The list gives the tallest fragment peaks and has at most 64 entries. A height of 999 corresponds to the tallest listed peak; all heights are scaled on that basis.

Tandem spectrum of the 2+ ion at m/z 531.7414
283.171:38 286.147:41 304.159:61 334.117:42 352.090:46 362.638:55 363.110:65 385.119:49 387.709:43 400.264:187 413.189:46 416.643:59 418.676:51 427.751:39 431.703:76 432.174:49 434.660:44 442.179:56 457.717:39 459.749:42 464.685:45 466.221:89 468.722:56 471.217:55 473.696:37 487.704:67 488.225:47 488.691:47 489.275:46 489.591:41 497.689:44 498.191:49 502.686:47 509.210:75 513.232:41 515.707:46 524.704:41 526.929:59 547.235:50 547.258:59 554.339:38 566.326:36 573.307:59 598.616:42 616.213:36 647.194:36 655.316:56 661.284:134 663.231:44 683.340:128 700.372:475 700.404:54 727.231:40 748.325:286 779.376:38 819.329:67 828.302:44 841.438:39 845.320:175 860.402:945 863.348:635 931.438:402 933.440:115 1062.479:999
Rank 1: MAC[Carbamidomethyl]GENPKR
Probability correct: 99%
Mods: carbamidomethylation on C3
Calculated mass: 1061.4746 Da
Mass error: -6.0 ppm
Intensity explained: 47%
Bond coverage: 4 of 8
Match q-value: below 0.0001
Protein match: Imidazolonepropionase related amidohydrolase (CCNA_02050, A0A0H3C824)
Species: Caulobacter vibrioides
Fragment matches:
400.264  y3
700.372  y6
860.402  y7
931.438  y8
466.221  y8^2
363.110  b3
683.340  y6-NH3
457.717  y8-NH3^2
1062.479  parent

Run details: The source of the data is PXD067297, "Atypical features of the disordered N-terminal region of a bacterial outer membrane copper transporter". Taxon: Caulobacter vibrioides NA1000. Proteolytic enzyme: trypsin. Mass spectrometer used: timsTOF Pro.